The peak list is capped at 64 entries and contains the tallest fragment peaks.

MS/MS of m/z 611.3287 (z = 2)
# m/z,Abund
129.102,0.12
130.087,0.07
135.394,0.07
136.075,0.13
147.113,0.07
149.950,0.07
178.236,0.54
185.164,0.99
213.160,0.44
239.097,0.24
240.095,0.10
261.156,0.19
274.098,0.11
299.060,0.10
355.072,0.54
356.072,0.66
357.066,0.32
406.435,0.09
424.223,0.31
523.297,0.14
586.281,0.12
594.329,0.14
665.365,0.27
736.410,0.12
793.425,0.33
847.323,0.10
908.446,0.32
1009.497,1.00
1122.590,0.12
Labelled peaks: 147.113 (y1 +K), 261.156 (y2 +N), 424.223 (y3 +Y), 523.297 (y4 +V), 594.329 (y5 +A), 665.365 (y6 +A), 736.410 (y7 +A), 793.425 (y8 +G), 908.446 (y9 +D), 1009.497 (y10 +T), 1122.590 (y11 +I), 213.160 (b2 +VI), 129.102 (y1-H2O), 130.087 (y1-NH3), 185.164 (a2), 136.075 (imm(Y))
Proposed peptides:
#1 VITDGAAAVYNK: very high, 99%
Formula: C54H88N14O18 | Share of listed intensity explained: 61% | Bonds covered: 11 of 11 | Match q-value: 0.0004 | Protein match: Uncharacterized protein (I4F81_004335, A0ACC3BUM4) | Position in protein: 59-70 | Residues the ladder does not order: none

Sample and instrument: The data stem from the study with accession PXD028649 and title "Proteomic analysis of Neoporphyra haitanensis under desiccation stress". The material is from Pyropia haitanensis. Sample details: material: thalli; treatment: desiccation to 5% relative water content. Enzyme used for proteolysis: trypsin. The measurements used Orbitrap Fusion Lumos as the mass spectrometer and HCD for fragmentation.